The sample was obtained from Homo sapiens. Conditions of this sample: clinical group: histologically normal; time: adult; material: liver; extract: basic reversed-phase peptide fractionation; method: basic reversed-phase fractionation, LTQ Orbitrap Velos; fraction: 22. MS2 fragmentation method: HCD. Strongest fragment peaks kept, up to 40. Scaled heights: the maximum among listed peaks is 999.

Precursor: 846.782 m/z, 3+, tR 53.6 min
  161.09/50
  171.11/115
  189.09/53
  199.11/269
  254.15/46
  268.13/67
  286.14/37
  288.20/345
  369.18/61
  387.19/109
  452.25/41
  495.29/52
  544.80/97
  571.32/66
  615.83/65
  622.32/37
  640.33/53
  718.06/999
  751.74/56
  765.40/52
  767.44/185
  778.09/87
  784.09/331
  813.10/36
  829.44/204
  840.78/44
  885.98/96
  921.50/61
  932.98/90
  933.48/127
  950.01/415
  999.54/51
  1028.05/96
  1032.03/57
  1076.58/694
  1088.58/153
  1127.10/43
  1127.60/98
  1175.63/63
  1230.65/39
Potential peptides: {"TSPTPGVGALGAALDAAPSHPVPADLR": 0.99}
PTMs: none
Molecular formula: C111H180N32O36
Calculated mass: 2537.3238 Da
Explained intensity: 76%
Protein: Long-chain fatty acid transport protein 5 (SLC27A5, Q9Y2P5)
Residues: 255-281
Protein's organism: Homo sapiens
Precursor neutral mass: 2537.324 Da
Matched peaks: 161.09 a2+ | 171.11 int LG | 189.09 b2+ | 199.11 int PT | 254.15 int PGV | 268.13 b3-H2O+ | 286.14 b3+ | 288.20 y2+ | 369.18 b4-H2O+ | 387.19 b4+ | 452.25 int PTPGV | 495.29 int PGVGAL | 544.80 y10++ | 571.32 y5+ | 615.83 y12++ | 622.32 b7-H2O+ | 640.33 b7+ | 751.74 y24+++ | 765.40 y15++ | 767.44 y7+ | 784.09 y25+++ | 813.10 y26+++ | 829.44 y17++ | 840.78 prec-H2O+++ | 885.98 y18++ | 921.50 y19++ | 950.01 y20++ | 999.54 y21++ | 1028.05 y22++ | 1076.58 y23++ | 1088.58 y10+ | 1127.10 y24++ | 1127.60 y24++ isotope | 1175.63 y25++ | 1230.65 y12+